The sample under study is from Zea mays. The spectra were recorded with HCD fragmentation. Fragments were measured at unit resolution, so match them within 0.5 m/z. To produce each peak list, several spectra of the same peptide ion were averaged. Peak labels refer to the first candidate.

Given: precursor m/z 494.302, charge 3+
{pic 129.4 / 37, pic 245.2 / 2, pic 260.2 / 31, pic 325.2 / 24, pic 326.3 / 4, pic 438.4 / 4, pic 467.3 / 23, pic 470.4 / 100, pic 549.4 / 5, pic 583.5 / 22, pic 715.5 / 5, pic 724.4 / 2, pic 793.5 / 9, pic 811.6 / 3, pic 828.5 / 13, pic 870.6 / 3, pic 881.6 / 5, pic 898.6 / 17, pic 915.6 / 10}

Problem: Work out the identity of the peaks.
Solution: 260.2 (y(2)), 470.4 (y(4)), 583.5 (y(5)), 828.5 (y(7)), 915.6 (y(8)), 467.3 (b(4)), 898.6 (b(8)), 811.6 (y(7)-NH3), 549.4 (b(5)-NH3), 881.6 (b(8)-NH3)

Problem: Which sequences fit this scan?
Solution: KLPQVSNMLPLLK
Probability: 99%